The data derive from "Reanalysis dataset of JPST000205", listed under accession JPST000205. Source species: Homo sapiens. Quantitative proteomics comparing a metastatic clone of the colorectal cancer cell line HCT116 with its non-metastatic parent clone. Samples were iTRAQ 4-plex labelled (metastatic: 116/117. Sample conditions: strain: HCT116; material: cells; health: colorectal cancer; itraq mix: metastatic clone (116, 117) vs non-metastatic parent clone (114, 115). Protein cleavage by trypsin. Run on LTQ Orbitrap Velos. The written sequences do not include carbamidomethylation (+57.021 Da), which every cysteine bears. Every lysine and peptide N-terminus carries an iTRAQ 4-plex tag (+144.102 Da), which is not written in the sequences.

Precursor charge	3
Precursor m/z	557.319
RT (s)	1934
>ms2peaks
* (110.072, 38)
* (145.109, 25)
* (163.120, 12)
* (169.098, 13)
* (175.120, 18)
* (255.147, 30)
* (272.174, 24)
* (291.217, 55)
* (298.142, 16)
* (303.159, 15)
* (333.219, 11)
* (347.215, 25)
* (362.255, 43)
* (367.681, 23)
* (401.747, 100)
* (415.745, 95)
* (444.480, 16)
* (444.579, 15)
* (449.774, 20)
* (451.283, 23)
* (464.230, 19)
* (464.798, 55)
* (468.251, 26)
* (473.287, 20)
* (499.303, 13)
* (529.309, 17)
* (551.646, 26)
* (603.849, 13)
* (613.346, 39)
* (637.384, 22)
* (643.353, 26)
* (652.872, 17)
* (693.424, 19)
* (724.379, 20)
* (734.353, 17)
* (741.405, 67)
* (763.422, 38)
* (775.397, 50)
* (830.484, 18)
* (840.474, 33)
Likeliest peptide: FKEHVQNNLPR 0.99
Mods: only the fixed ones
Chemical formula: C69[13C]6H120N22[15N]2O19
Protein: Pre-mRNA-processing factor 39 (PRPF39, Q86UA1)
Precursor neutral mass: 1668.935 Da
Ion assignments:
415.745 → b_4^2
741.405 → y_6
613.346 → y_5
110.072 → Imm-H
840.474 → y_7
255.147 → y_2-17
643.353 → b_8^2
551.646 → p-17^3
347.215 → b_3^2
145.109 → intact tag
272.174 → y_2
724.379 → y_6-17
693.424 → b_3
830.484 → b_4
175.120 → y_1
529.309 → b_6^2
499.303 → y_4